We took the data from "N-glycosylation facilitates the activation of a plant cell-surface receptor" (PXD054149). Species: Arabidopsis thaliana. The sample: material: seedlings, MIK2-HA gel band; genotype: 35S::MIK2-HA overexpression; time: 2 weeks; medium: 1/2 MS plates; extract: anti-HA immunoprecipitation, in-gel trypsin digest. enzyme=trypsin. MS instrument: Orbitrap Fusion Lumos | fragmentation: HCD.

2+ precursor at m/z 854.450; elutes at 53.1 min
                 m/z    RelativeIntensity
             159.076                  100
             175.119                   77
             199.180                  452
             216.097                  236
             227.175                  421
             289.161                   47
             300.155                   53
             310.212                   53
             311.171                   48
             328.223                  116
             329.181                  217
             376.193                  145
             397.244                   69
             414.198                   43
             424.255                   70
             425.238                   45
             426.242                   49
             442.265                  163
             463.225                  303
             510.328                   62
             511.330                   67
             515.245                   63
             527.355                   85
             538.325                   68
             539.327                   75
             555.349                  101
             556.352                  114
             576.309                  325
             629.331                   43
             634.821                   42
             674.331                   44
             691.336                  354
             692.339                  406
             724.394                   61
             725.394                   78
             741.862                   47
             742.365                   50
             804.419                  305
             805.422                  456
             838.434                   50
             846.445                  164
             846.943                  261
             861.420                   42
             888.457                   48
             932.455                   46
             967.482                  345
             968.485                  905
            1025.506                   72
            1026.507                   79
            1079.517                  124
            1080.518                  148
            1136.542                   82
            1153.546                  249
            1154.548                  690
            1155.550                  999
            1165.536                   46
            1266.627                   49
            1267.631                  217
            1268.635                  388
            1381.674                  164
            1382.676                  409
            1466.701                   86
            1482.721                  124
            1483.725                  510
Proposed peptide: LLTNLE[+57.0215]YLDLSSNR, fairly confident, 90%
Mods: carbamidomethylation on E6
Elemental formula: C74H122N20O26
Calculated monoisotopic mass: 1706.8839 Da
Explained intensity: 35%
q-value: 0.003
Observed mass: 1706.885 Da
Labelled peaks: 175.119 [y1]; 199.180 [a2]; 227.175 [b2]; 289.161 [y2]; 310.212 [b3-H2O]; 311.171 [int(LTN-H2O)]; 328.223 [b3]; 329.181 [int(LTN)]; 376.193 [y3]; 414.198 [int(NLE[+57.0215])]; 424.255 [b4-H2O]; 425.238 [b4-NH3]; 442.265 [b4]; 463.225 [y4]; 515.245 [int(TNLE[+57.0215])]; 527.355 [a5]; 538.325 [b5-NH3]; 555.349 [b5]; 576.309 [y5]; 691.336 [y6]; 804.419 [y7]; 967.482 [y8]; 1153.546 [y9]; 1266.627 [y10]